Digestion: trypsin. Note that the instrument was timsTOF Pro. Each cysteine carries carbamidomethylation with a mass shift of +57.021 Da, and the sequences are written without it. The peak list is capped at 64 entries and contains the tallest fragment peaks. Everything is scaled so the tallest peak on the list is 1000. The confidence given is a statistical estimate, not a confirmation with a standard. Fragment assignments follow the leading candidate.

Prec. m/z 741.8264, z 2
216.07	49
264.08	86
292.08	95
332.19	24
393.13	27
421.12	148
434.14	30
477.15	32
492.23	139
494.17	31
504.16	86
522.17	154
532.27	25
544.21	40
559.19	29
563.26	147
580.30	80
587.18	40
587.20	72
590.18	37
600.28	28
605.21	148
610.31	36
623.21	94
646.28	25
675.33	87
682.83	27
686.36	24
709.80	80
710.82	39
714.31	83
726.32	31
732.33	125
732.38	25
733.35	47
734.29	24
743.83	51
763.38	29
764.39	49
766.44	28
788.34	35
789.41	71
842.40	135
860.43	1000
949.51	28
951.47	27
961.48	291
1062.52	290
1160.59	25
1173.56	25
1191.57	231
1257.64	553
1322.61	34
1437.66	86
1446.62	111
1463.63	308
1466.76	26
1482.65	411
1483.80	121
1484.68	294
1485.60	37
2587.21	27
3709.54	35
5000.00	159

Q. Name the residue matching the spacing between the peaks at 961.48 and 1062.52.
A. The two peaks differ by 101.04; this matches threonine (T), residue mass 101.05.

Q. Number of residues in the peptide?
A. It contains 13 residues.

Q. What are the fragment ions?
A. y4 492.23, y5 563.26, y7 763.38, y8 860.43, y9 961.48, y10 1062.52, y11 1191.57, y12 1322.61, b2 292.08, b3 421.12, b4 522.17, b5 623.21, y11-H2O 1173.56, b4-H2O 504.16, b5-H2O 605.21, a2 264.08, a3 393.13, int. PSLACA 600.28

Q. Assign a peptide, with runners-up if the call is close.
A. CMETTPSLACANK 0.99

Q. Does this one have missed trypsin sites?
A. No missed sites.

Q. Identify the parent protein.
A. S-adenosyl-L-methionine-dependent tRNA 4-demethylwyosine synthase TYW1 (XAT740_LOCUS43349, A0A815XGN5, Adineta ricciae), residues 375 to 387; the same sequence is also encoded elsewhere (other genes: 9).